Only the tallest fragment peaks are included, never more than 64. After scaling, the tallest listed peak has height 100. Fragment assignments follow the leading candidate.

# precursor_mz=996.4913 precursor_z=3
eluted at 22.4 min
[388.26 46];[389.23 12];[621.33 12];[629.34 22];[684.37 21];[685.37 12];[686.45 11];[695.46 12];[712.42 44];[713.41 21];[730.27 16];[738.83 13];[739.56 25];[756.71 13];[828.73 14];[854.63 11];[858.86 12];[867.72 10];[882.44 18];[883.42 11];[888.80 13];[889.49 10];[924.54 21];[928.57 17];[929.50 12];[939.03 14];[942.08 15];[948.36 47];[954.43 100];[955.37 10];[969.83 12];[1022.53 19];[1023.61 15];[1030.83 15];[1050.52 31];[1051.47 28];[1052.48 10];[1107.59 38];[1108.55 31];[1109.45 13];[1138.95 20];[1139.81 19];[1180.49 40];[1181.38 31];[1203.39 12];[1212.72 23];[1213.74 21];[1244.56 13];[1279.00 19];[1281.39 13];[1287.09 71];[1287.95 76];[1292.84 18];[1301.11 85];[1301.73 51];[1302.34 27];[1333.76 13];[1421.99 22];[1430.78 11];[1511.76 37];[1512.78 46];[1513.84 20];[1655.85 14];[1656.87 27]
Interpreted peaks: y4 = 388.26, y4 isotope = 389.23, y7 = 629.34, a8 = 684.37, b16++ = 695.46, b8 = 712.42, b8 isotope = 713.41, b17++ = 738.83, y16++ = 756.71, y18++ = 828.73, b29+++ = 867.72, b10 = 882.44, b10 isotope = 883.42, b20++ = 888.80, y10 = 928.57, y10 isotope = 929.50, y21++ = 969.83, b23++ = 1030.83, b12 = 1050.52, b13 = 1107.59, b13 isotope = 1108.55, y25++ = 1138.95, b26++ = 1180.49, y13 = 1212.72, y13 isotope = 1213.74, b28++ = 1244.56, b29++ = 1301.11, y16 = 1511.76, y18 = 1655.85
Candidate: GPSGERGAP[Oxidation]GPAGPKGSP[Oxidation]GEAGRP[Oxidation]GEAGLP[Oxidation]GAK
P(correct): 0.35
Not ruled out: none of these 0.65
Neutral mass: 2986.452 Da

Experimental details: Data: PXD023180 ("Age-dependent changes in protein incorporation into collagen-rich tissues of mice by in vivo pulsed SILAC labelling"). Sample organism: Mus musculus. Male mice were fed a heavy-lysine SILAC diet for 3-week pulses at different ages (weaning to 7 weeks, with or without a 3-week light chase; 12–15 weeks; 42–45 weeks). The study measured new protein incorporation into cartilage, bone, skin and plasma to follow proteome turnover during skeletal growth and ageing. Conditions of this sample: treatment: pulsed SILAC heavy lysine diet. Proteins were subjected to digestion with trypsin. Fragmentation: CID. MS2 resolution: low (0.5 m/z tolerance).